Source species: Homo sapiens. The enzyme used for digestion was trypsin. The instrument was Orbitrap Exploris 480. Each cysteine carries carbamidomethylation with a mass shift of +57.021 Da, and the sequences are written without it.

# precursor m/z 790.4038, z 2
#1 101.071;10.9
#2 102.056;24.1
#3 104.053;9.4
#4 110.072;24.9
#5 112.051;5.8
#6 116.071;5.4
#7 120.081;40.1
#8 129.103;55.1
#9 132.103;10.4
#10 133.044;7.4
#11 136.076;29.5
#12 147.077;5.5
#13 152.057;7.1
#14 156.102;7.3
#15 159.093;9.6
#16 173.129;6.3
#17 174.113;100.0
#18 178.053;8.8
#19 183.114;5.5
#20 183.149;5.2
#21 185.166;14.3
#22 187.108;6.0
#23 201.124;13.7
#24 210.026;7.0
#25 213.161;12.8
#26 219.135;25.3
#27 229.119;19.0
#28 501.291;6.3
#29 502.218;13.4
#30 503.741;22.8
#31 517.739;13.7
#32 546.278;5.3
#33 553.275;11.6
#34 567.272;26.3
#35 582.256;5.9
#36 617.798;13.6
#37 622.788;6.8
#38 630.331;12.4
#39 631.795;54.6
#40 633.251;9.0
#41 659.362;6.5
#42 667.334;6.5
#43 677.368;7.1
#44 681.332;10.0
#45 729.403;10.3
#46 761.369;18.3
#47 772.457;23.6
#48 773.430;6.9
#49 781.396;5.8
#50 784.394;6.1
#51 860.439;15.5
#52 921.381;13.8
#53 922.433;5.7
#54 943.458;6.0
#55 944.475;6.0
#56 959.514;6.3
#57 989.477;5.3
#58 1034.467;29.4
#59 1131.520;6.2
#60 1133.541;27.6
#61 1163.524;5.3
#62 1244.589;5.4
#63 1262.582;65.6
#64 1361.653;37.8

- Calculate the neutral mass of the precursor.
  1578.793 Da, which is the difference m/z − 1.00728 multiplied by 2.

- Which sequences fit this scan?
  GDTEVMKCIVEVIS
Match confidence: confident

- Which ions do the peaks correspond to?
  y2 = 219.135, b5 = 502.218, b6 = 633.251, b8 = 921.381, b9 = 1034.467, b9^2 = 517.739, b10 = 1133.541, b10^2 = 567.272, b11 = 1262.582, b11^2 = 631.795, b12 = 1361.653, b12^2 = 681.332, y2-H2O = 201.124, b11-H2O^2 = 622.788, precursor-H2O^2 = 781.396, internal-KCIV = 501.291, imm(E) = 102.056, imm(M) = 104.053, imm(C(cam)) = 133.044

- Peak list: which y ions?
  y2.

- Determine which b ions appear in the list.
  b5, b6, b8, b9, b10, b11 and b12.

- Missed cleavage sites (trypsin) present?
  1 found, after K7.

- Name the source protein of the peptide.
  Chromogranin-A (CHGA, P10645), residues 28 to 41.